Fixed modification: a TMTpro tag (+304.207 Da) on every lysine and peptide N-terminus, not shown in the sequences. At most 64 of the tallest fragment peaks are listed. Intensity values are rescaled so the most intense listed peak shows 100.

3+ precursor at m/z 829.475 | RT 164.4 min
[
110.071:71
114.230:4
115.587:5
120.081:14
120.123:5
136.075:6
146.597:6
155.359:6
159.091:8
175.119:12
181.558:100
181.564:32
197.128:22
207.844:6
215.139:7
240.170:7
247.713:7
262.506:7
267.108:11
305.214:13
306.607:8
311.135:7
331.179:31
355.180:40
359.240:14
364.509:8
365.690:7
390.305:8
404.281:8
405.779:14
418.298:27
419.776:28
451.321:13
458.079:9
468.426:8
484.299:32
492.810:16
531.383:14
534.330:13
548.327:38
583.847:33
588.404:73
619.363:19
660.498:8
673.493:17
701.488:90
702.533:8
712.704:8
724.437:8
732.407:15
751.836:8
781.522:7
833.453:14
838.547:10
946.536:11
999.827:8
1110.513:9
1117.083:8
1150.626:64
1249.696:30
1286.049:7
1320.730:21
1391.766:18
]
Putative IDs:
1. LLGIHEQAAVGFLTLMEALR (secure, 99%)
Mods: only the fixed ones | Formula: C107[13C]7H189N27[15N]2O30S | Explained intensity: 61% | Protein's organism: Homo sapiens | Neutral mass: 2485.403 Da | Residues the ladder does not order: G11-F12, L15-E17, A18-L19
Labelled peaks: [(175.119, "y1"), (359.240, "y3"), (732.407, "y6"), (833.453, "y7"), (946.536, "y8"), (1150.626, "y10"), (1249.696, "y11"), (1320.730, "y12"), (1391.766, "y13"), (418.298, "b1"), (531.383, "b2"), (588.404, "b3"), (701.488, "b4"), (838.547, "b5"), (419.776, "b5++"), (484.299, "b6++"), (548.327, "b7++"), (583.847, "b8++"), (619.363, "b9++"), (390.305, "a1"), (673.493, "a4"), (197.128, "int. LT-H2O"), (215.139, "int. LT"), (267.108, "int. HE"), (110.071, "immonium H"), (120.081, "immonium F"), (305.214, "whole tag")]

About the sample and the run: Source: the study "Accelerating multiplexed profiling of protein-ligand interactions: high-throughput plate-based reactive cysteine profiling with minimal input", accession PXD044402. Taxon: Homo sapiens. HEK293T lysate (10–20 µg) treated with compounds (50 µM, 1 h), DBIA probe labelling, SP3 one-pot digestion (Lys-C/trypsin), TMT 18-plex labelling, streptavidin enrichment of probe-labelled cysteine peptides, fractionation, Orbitrap Eclipse LC-MS/MS. The sample: strain: HEK293T; material: cell lysate; extract: DBIA-labelled cysteine peptides, streptavidin enrichment. Digestion was done with trypsin. How were the spectra acquired? On Orbitrap Eclipse, using HCD.